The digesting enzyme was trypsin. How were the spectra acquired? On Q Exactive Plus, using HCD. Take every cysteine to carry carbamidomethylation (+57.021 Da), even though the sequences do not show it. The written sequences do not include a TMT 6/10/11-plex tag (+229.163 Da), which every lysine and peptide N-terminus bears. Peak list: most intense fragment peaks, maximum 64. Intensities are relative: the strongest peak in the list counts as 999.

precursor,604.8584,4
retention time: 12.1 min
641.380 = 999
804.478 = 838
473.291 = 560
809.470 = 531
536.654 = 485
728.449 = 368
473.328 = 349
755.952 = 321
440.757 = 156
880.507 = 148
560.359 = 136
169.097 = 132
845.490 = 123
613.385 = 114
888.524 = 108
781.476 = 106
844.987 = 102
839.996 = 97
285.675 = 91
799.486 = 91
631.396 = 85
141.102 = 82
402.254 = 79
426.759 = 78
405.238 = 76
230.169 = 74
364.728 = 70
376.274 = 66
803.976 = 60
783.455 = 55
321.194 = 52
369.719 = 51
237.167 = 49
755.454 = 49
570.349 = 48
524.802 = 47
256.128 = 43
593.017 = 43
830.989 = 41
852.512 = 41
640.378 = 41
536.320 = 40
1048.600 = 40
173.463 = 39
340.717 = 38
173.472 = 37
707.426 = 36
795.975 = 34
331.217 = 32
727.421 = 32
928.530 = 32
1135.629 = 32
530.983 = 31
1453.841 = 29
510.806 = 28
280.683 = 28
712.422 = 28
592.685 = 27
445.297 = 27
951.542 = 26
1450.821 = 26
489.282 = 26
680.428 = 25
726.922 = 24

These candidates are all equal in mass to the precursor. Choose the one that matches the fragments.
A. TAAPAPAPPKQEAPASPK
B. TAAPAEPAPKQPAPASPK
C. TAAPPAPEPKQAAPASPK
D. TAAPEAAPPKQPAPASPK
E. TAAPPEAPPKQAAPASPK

It is A, TAAPAPAPPKQEAPASPK.

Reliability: 99%
What each peak is:
- b5, 641.380
- y11^2, 804.478
- b3, 473.291
- b7, 809.470
- y11^3, 536.654
- y5, 728.449
- y2, 473.328
- y10^2, 755.952
- int(PPKQEA), 880.507
- y3, 560.359
- int(AP), 169.097
- b13^2 M+1, 845.490
- y4-H2O, 613.385
- y13^2, 888.524
- y6-H2O, 781.476
- b13^2, 844.987
- y12^2, 839.996
- y6, 799.486
- y4, 631.396
- int(AP-CO), 141.102
- b2, 402.254
- whole tag, 230.169
- y5^2, 364.728
- y1, 376.274
- int(PKQEA), 783.455
- y2^2, 237.167
- b4, 570.349
- int(PAS), 256.128
- y13^3 M+1, 593.017
- y12-H2O^2, 830.989
- y9^2, 707.426
- b1, 331.217
- y7, 928.530
- y3^2, 280.683
- int(PKQE), 712.422
- y13^3, 592.685
- a3, 445.297
- int(PPKQ), 680.428